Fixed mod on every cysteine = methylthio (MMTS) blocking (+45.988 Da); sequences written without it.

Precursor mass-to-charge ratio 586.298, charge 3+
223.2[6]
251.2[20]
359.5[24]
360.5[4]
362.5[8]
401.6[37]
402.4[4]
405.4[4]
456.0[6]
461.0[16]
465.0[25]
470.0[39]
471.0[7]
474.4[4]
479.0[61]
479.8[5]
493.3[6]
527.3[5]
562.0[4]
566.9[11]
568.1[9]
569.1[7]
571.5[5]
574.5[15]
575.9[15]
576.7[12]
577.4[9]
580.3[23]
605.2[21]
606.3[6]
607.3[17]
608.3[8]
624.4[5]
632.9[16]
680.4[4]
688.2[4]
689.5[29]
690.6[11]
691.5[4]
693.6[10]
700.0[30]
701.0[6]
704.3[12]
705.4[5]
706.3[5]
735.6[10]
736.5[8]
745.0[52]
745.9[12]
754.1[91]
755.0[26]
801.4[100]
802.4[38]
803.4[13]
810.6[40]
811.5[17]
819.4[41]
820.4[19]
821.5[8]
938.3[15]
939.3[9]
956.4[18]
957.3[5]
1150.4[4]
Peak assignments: 359.5 is y3 | 474.4 is y4 | 605.2 is y5 | 801.4 is y7 | 401.6 is y7^2 | 938.3 is y8 | 470.0 is y8^2 | 1150.4 is y10 | 575.9 is y10^2 | 632.9 is y11^2 | 689.5 is y12^2 | 754.1 is y13^2 | 810.6 is y14^2 | 251.2 is b2 | 493.3 is b4 | 607.3 is b5 | 819.4 is b7 | 956.4 is b8 | 479.0 is b8^2 | 700.0 is b12^2 | 735.6 is b13^2 | 566.9 is y10-18^2 | 680.4 is y12-18^2 | 745.0 is y13-18^2 | 223.2 is a2 | 704.3 is y6 or b6 | 580.3 is parent-18^3 | 360.5 is y3 13C | 606.3 is y5 13C | 608.3 is b5 13C | 802.4 is y7 13C | 820.4 is b7 13C | 939.3 is y8 13C | 957.3 is b8 13C
Putative peptide: HLEINPDHPVMDALR - 99%
Modified residues: none
Theoretical neutral mass: 1755.8726 Da
Explained intensity: 75%
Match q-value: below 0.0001
Observed mass: 1755.872 Da

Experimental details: Sample: Bemisia tabaci. Conditions of this sample: material: whole adult insects; medium: cotton seedlings. enzyme=trypsin. Data acquired on LTQ Orbitrap Velos. Fragments were measured at unit resolution, so match them within 0.5 m/z.